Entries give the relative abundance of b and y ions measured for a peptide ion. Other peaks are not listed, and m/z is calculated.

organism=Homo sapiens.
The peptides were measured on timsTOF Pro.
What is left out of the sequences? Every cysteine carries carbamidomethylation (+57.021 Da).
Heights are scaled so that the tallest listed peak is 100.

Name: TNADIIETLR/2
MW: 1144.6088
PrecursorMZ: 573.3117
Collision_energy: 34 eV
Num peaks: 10
287.135 15 b3
389.251 92 y3
402.162 72 b4
515.246 62 b5
518.293 41 y4
628.330 50 b6
631.377 67 y5
744.461 53 y6
859.488 35 y7
930.525 100 y8

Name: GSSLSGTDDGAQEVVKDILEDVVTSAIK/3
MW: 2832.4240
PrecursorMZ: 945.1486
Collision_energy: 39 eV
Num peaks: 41
232.093 61 b3
331.234 29 y3
345.177 41 b4
418.266 49 y4
432.209 74 b5
489.230 44 b6
519.314 56 y5
590.278 43 b7
618.382 19 y6
705.305 18 b8
715.909 78 y13²⁺
717.451 25 y7
765.443 54 y14²⁺
820.332 36 b9
823.879 39 b17²⁺
832.477 59 y8
880.421 50 b18²⁺
936.963 33 b19²⁺
943.528 22 y17²⁺
948.391 10 b11
961.520 24 y9
979.046 33 y18²⁺
1001.484 32 b20²⁺
1007.557 32 y19²⁺
1058.998 38 b21²⁺
1065.070 77 y20²⁺
1074.604 25 y10
1076.449 34 b12
1108.532 44 b22²⁺
1122.584 48 y21²⁺
1173.108 33 y22²⁺
1201.619 100 y23²⁺
1245.135 86 y24²⁺
1287.625 26 b26²⁺
1301.677 18 y25²⁺
1302.715 29 y12
1344.167 43 b27²⁺
1345.193 15 y26²⁺
1388.709 40 y27²⁺
1403.629 22 b15
1430.810 31 y13

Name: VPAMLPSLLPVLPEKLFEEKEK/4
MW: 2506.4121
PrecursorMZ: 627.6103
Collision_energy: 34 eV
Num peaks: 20
399.206 19 b4
512.290 99 b5
638.843 100 y10²⁺
662.336 38 y5
695.385 65 y11²⁺
696.375 51 b7
744.919 84 y12²⁺
793.445 74 y13²⁺
793.473 71 b15²⁺
809.404 53 y6
809.459 58 b8
849.987 51 y14²⁺
922.488 50 y7
922.543 20 b9
1050.583 6 y8
1052.592 35 b19²⁺
1179.626 41 y9
1231.748 6 b12
1276.678 17 y10
1389.762 29 y11

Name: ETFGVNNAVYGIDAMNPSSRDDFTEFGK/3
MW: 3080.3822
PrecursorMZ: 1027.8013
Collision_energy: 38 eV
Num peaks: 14
435.187 96 b4
693.320 33 y12²⁺
762.342 33 b7
851.380 43 y15²⁺
958.415 43 y8
965.436 70 y17²⁺
993.947 67 y18²⁺
1075.478 66 y19²⁺
1095.510 14 b10
1125.013 63 y20²⁺
1160.531 50 y21²⁺
1274.574 16 y23²⁺
1324.108 100 y24²⁺
1426.153 28 y26²⁺

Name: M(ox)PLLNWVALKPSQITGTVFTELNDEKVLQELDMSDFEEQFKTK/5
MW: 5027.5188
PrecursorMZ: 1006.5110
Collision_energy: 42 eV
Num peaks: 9
245.095 37 b2
528.772 100 y8²⁺
629.801 48 y10²⁺
771.386 29 b6
941.491 10 b8
1056.536 11 y8
1171.563 37 y9
1182.670 5 b10
1258.595 44 y10

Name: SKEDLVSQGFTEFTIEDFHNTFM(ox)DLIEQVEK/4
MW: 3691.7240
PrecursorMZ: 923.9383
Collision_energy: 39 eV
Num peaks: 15
632.325 48 y5
634.316 88 y10²⁺
661.317 37 b12²⁺
672.356 29 b6
745.409 33 y6
883.925 64 y14²⁺
887.447 34 b8
944.468 45 b9
973.520 29 y8
1005.959 100 y16²⁺
1192.584 30 b11
1287.095 23 b22²⁺
1301.604 42 y21²⁺
1360.613 6 b23²⁺
1368.672 39 y11